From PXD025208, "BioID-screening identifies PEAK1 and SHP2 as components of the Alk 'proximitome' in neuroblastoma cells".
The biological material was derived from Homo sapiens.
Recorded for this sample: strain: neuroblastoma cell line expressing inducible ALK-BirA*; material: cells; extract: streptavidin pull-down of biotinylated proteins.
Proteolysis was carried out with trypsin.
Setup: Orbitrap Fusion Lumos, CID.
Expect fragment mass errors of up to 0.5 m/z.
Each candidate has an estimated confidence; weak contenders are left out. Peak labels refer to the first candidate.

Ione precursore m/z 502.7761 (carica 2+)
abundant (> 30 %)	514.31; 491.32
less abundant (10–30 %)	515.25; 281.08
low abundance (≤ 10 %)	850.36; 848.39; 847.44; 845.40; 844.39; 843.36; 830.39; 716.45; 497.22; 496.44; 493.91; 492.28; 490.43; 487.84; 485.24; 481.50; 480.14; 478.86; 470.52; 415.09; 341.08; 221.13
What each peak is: 491.32 (b2) | 492.28 (b2 M+1) | 493.91 (parent-H2O++) | 514.31 (y5) | 515.25 (y5 M+1) | 716.45 (b4)
Proposed sequence: [TMTpro]-ADPQGGR
How sure: fairly confident
Lower-ranked matches: -
Mods: a TMTpro tag on the N-terminus; Formula: C35[13C]7H70N12[15N]2O14; Precursor error: +0.5 ppm; Explained intensity: 80%; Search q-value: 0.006; Protein's organism: Homo sapiens; Observed mass: 1003.538 Da